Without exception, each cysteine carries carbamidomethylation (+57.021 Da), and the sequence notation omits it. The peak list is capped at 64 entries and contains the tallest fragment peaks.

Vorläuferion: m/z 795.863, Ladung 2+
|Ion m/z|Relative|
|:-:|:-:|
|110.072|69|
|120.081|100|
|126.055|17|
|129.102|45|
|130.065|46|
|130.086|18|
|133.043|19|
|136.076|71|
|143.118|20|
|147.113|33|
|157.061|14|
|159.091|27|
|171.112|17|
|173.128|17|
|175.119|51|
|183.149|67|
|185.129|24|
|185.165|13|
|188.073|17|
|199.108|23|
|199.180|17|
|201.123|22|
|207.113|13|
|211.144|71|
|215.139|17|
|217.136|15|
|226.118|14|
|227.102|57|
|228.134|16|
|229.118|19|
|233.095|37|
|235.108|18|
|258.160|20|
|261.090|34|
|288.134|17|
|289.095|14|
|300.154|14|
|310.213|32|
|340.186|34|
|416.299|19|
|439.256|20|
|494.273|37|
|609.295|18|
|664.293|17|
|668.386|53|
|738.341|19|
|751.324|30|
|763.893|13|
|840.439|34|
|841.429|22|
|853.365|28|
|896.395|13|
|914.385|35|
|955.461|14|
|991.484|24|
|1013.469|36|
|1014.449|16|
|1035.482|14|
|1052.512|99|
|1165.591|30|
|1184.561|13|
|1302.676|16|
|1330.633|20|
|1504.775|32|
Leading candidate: MEFGIVYSCLEDK
Confidence: 0.99
Mods: only the fixed ones | Molecular formula: C70H107N15O23S2 | Theoretical neutral mass: 1589.7106 Da | Matched intensity: 27% | Bond coverage: 6 of 12 | Observed mass: 1589.711 Da | Residues the ladder does not order: M1-E2, F3-I5, C9-D12
Peak annotations:
- imm. F, 120.08
- y1-H2O, 129.10
- y1-NH3, 130.09
- imm. C(cam), 133.04
- imm. Y, 136.08
- y1, 147.11
- a2, 233.10
- b2, 261.09
- y5, 664.29
- y6, 751.32
- y7-H2O, 896.40
- y7, 914.39
- y8, 1013.47
- y11, 1330.63
Further peaks fit a co-eluting peptide: YASICQQNGIVPIVEPEILPDGDHDLKR (4+, m/z 794.91): y1 175.12, b2 235.11, y3 416.30, y5 668.39, y8 955.46, y9 1052.51, y10 1165.59, y13 1504.78

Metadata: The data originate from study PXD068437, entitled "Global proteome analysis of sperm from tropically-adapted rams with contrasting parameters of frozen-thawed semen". Organism(s): Ovis aries. Sample details: strain: hair sheep. Enzyme used for proteolysis: trypsin. The data come from Q Exactive Plus.